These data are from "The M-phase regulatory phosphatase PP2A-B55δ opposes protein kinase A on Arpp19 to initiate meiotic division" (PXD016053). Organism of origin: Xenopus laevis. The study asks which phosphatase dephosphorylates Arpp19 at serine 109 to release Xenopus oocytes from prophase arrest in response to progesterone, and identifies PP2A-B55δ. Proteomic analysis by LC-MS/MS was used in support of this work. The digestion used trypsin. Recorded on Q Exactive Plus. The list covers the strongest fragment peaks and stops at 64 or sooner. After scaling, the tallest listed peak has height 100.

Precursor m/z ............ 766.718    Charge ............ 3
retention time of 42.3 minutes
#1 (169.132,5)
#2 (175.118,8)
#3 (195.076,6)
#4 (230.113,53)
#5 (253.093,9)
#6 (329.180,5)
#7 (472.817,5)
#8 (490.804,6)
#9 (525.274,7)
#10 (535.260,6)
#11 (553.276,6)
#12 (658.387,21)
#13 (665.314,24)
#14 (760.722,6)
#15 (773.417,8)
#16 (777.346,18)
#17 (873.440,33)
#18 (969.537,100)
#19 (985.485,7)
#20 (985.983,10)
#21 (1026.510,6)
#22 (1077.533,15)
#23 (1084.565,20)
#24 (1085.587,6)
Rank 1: TQVSHPIEGQHDPVDLLQER 0.90
Mods: none; Elemental formula: C98H156N30O34; Measured neutral mass: 2297.132 Da
Labelled peaks:
#1 (169.132,5) unknown
#2 (175.118,8) y1+
#3 (195.076,6) unknown
#4 (230.113,53) b2+
#5 (253.093,9) internal-HD
#6 (329.180,5) b3+
#7 (472.817,5) unknown
#8 (490.804,6) unknown
#9 (525.274,7) unknown
#10 (535.260,6) b5-H2O+
#11 (553.276,6) b5+
#12 (658.387,21) y5+
#13 (665.314,24) b12++
#14 (760.722,6) precursor-H2O+++
#15 (773.417,8) y6+
#16 (777.346,18) unknown
#17 (873.440,33) y15++
#18 (969.537,100) y8+
#19 (985.485,7) y17++
#20 (985.983,10) y17++ isotope
#21 (1026.510,6) y18-NH3++
#22 (1077.533,15) b10+
#23 (1084.565,20) y9+
#24 (1085.587,6) unknown